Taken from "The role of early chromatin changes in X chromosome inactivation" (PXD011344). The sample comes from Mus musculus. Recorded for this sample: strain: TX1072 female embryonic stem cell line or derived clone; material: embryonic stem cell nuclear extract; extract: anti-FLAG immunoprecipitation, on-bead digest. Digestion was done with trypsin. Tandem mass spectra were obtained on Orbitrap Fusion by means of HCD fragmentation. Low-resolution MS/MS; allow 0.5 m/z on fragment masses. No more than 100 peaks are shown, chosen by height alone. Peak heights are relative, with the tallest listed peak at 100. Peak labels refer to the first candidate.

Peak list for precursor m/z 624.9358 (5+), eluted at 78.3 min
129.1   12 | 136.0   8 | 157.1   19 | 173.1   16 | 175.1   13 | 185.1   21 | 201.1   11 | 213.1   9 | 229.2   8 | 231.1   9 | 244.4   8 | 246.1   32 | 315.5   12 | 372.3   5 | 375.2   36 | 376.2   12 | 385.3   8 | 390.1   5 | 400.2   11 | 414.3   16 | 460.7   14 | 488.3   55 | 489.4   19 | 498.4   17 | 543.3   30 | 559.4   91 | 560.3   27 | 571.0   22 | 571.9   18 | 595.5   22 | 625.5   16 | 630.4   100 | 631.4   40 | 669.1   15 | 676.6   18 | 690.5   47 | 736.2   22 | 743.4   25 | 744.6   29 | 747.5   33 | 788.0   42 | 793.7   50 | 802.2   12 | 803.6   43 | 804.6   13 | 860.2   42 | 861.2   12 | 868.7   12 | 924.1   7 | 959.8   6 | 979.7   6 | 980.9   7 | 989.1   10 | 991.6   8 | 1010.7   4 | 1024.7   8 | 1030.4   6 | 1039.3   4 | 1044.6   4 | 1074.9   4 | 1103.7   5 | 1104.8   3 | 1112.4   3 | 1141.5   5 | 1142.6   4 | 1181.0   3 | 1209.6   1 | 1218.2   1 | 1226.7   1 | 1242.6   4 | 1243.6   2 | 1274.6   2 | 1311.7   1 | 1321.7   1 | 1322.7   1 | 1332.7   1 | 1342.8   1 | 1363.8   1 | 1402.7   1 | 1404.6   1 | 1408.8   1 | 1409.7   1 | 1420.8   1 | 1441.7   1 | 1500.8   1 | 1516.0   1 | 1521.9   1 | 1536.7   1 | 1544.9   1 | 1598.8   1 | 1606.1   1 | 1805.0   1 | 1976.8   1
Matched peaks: 175.1 is y1 +R | 246.1 is y2 +A | 375.2 is y3 +E | 488.3 is y4 +L | 559.4 is y5 +A | 630.4 is y6 +A | 743.4 is y7 +L | 372.3 is y7++ | 1044.6 is y10 +ETA | 1274.6 is y12 +ET | 1112.4 is y20++ | 543.3 is b5 | 414.3 is b7++ +FH | 1141.5 is b10 +AQD | 1242.6 is b11 +T | 690.5 is b12++ +H | 803.6 is b14++ +LI | 860.2 is b15++ +L | 924.1 is b16++ +K | 793.7 is b21+++ | 157.1 is y1-H2O | 229.2 is y2-NH3 | 979.7 is b17-H2O++ | 400.2 is a4 | 376.2 is y3 13C | 489.4 is y4 13C | 560.3 is y5 13C | 631.4 is y6 13C | 1142.6 is b10 13C | 1243.6 is b11 13C
Putative peptide: ASRLDFHAQDTHLILKETETALAALEAR
Confidence: 99%
Not ruled out: -
Elemental formula: C136H222N40O44
Matched intensity: 59%
Backbone bonds with an ion: 17 of 27
From protein: Centrosomal protein of 170 kDa protein B (Cep170b, Q80U49)
Residues the ladder does not order: A1-D5, F6-H7, Q9-D10, E17-T18, E19-A21